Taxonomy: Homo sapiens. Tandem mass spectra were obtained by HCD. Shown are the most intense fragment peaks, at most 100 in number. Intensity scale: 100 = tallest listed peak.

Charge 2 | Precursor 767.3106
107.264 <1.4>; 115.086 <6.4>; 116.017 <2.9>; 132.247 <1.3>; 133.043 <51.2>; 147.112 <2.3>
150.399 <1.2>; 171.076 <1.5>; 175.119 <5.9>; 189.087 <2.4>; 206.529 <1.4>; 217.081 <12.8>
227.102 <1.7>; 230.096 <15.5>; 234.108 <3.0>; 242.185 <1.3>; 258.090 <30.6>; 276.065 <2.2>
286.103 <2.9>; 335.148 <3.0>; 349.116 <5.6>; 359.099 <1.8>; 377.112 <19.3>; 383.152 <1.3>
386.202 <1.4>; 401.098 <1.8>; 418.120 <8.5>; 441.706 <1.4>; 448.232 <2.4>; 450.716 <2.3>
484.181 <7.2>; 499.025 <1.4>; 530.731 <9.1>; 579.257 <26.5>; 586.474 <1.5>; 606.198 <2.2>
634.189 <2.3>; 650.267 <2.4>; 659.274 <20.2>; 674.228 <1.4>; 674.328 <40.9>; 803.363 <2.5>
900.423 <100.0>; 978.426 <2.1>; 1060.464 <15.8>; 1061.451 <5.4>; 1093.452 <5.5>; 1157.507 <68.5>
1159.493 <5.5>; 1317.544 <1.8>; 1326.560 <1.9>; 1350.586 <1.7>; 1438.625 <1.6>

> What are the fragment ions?
| m/z | ion |
|---|---|
| 175.119 | y1 |
| 335.148 | y2 |
| 448.232 | y3 |
| 674.328 | y5 |
| 803.363 | y6 |
| 900.423 | y7 |
| 450.716 | y7²⁺ |
| 1060.464 | y8 |
| 530.731 | y8²⁺ |
| 1157.507 | y9 |
| 579.257 | y9²⁺ |
| 1317.544 | y10 |
| 659.274 | y10²⁺ |
| 217.081 | b2 |
| 377.112 | b3 |
| 634.189 | b5 |
| 441.706 | y7-H2O²⁺ |
| 650.267 | y10-H2O²⁺ |
| 359.099 | b3-H2O |
| 189.087 | a2 |
| 349.116 | a3 |
| 606.198 | a5 |
| 227.102 | int(PE) |
| 230.096 | int(C[Carbamidomethyl]P-CO) |
| 258.090 | int(C[Carbamidomethyl]P) |
| 276.065 | int(DC[Carbamidomethyl]) |
| 418.120 | int(C[Carbamidomethyl]PC[Carbamidomethyl]) |
| 133.043 | Imm-C(cam) |

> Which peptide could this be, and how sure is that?
TDC[Carbamidomethyl]PC[Carbamidomethyl]PEPELC[Carbamidomethyl]R, almost certain

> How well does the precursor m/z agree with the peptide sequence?
The mass error is +0.6 ppm, as the calculated m/z is 767.3102.